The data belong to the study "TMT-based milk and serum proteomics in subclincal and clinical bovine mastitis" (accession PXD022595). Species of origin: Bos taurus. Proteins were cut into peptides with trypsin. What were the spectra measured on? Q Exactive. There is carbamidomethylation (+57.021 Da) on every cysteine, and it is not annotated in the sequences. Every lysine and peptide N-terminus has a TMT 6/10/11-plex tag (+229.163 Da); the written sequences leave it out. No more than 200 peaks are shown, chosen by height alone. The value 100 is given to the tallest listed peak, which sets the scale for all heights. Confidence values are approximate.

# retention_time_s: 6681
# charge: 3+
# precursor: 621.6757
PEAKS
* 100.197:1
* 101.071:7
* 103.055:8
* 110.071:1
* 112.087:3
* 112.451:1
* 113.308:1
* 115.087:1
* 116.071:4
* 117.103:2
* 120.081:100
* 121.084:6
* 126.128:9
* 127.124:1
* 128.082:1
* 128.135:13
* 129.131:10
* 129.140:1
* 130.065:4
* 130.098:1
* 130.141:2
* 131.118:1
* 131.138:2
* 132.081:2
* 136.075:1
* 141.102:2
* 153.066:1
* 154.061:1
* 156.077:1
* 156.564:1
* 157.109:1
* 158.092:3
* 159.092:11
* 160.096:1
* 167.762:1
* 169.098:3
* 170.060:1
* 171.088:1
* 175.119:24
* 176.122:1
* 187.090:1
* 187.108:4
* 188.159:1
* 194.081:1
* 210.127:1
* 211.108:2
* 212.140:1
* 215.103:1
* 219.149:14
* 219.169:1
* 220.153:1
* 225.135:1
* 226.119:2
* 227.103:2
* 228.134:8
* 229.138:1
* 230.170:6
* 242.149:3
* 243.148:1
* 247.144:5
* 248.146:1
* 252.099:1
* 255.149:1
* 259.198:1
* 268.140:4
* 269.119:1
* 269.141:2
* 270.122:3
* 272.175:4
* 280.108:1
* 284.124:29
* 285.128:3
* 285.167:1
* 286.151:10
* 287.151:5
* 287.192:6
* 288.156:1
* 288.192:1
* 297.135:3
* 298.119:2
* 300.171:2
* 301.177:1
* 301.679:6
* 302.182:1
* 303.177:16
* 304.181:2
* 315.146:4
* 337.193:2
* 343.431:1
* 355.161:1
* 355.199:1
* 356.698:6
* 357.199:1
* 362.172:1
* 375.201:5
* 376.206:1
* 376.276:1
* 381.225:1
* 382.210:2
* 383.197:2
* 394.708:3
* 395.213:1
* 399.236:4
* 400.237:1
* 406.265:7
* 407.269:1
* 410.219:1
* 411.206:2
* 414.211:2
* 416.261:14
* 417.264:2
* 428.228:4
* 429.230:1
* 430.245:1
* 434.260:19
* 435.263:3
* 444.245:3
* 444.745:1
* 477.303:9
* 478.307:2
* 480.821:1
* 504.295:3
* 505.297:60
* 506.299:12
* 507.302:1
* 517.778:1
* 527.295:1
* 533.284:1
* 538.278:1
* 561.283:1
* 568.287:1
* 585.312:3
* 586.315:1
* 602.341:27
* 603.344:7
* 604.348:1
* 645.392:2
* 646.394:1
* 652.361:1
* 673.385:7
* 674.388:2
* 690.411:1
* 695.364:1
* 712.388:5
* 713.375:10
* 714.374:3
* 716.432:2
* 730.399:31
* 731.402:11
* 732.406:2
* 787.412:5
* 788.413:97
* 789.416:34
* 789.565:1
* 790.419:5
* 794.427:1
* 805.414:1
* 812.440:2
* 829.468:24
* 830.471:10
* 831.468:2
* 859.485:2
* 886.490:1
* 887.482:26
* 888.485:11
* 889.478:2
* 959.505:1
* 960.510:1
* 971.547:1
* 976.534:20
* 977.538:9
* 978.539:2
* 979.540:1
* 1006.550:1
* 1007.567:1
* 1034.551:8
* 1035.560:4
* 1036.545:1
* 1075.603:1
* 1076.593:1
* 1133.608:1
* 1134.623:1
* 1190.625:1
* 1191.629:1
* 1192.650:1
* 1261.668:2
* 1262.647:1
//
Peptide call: GFAPADVFVQWLQR (near certain, 99%)
Theoretical neutral mass: 1862.0042 Da | Precursor error: +0.6 ppm | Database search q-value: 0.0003 | Neutral mass: 1862.005 Da
Ion assignments:
| m/z | ion |
|---|---|
| 101.071 | immonium Q |
| 112.087 | immonium R-NH3 |
| 120.081 | immonium F |
| 121.084 | immonium F 13C |
| 126.128 | reporter |
| 127.124 | reporter |
| 128.135 | reporter |
| 129.131 | reporter |
| 129.140 | reporter |
| 130.141 | reporter |
| 131.138 | reporter |
| 141.102 | int(AP-CO) |
| 157.109 | y1-H2O |
| 158.092 | y1-NH3 |
| 159.092 | immonium W |
| 160.096 | immonium W 13C |
| 169.098 | int(AP) |
| 175.119 | y1 |
| 176.122 | y1 13C |
| 187.108 | int(DV-CO) |
| 215.103 | int(DV) |
| 219.149 | int(VF-CO) |
| 220.153 | int(VF-CO) 13C |
| 228.134 | int(VQ) |
| 229.138 | int(VQ) 13C |
| 230.170 | intact tag |
| 242.149 | int(LQ) |
| 247.144 | int(VF) |
| 248.146 | int(VF) 13C |
| 259.198 | a1 |
| 272.175 | int(WL-CO) |
| 284.124 | int(PAD) |
| 285.128 | int(PAD) 13C |
| 285.167 | y2-H2O |
| 286.151 | y2-NH3 |
| 287.151 | int(QW-CO) |
| 287.192 | b1 |
| 288.156 | int(QW-CO) 13C |
| 288.192 | b1 13C |
| 300.171 | int(WL) |
| 301.177 | int(WL) 13C |
| 303.177 | y2 |
| 304.181 | y2 13C |
| 315.146 | int(QW) |
| 355.161 | int(APAD) |
| 362.172 | int(DVF) |
| 375.201 | int(FVQ) |
| 376.206 | int(FVQ) 13C |
| 399.236 | y3-NH3 |
| 400.237 | y3-NH3 13C |
| 406.265 | a2 |
| 407.269 | a2 13C |
| 414.211 | int(VQW) |
| 416.261 | y3 |
| 417.264 | y3 13C |
| 428.228 | int(QWL) |
| 429.230 | int(QWL) 13C |
| 434.260 | b2 |
| 435.263 | b2 13C |
| 477.303 | a3 |
| 478.307 | a3 13C |
| 505.297 | b3 |
| 506.299 | b3 13C |
| 507.302 | b3 13C2 |
| 527.295 | int(VQWL) |
| 561.283 | int(FVQW) |
| 585.312 | y4-NH3 |
| 586.315 | y4-NH3 13C |
| 645.392 | a5 |
| 646.394 | a5 13C |
| 673.385 | b5 |
| 674.388 | b5 13C |
| 713.375 | y5-NH3 |
| 714.374 | y5-NH3 13C |
| 730.399 | y5 |
| 731.402 | y5 13C |
| 732.406 | y5 13C2 |
| 788.413 | b6 |
| 789.416 | b6 13C |
| 790.419 | b6 13C2 |
| 812.440 | y6-NH3 |
| 829.468 | y6 |
| 830.471 | y6 13C |
| 831.468 | y6 13C2 |
| 859.485 | a7 |
| 887.482 | b7 |
| 888.485 | b7 13C |
| 959.505 | y7-NH3 |
| 960.510 | y7-NH3 13C |
| 976.534 | y7 |
| 977.538 | y7 13C |
| 978.539 | y7 13C2 |
| 979.540 | y7 13C3 |
| 1006.550 | a8 |
| 1034.551 | b8 |
| 1035.560 | b8 13C |
| 1075.603 | y8 |
| 1190.625 | y9 |
| 1191.629 | y9 13C |
| 1261.668 | b10 |